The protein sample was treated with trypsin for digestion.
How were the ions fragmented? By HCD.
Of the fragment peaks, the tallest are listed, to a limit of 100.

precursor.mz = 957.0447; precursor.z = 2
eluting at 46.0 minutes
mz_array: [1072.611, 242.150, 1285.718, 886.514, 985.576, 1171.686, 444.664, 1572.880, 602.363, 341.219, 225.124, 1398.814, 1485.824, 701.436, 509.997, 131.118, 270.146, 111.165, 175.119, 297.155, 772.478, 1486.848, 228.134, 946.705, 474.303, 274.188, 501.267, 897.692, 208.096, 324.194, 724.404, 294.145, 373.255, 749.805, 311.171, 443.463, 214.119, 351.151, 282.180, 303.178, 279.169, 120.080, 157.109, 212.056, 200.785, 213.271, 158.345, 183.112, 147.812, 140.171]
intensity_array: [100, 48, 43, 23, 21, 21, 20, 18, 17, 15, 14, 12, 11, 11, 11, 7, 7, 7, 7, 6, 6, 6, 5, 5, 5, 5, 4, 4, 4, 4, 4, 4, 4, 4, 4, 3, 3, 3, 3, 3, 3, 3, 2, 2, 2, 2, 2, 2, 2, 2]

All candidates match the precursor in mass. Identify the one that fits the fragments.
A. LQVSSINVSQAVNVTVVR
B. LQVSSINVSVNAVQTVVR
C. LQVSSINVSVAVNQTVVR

Candidate B. The number of matched b and y ions is 13 for A, 17 for B and 15 for C.

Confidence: 99%
Fragment assignments: y1-H2O at 157.109, y1 at 175.119, internal NV at 214.119, b2-NH3 at 225.124, internal QV at 228.134, b2 at 242.150, y2 at 274.188, b3-NH3 at 324.194, b3 at 341.219, y3 at 373.255, y4 at 474.303, y5 at 602.363, y6 at 701.436, b7-H2O at 724.404, y7 at 772.478, y8 at 886.514, y9 at 985.576, y10 at 1072.611, y11 at 1171.686, y12 at 1285.718, y13 at 1398.814, y14 at 1485.824, y15 at 1572.880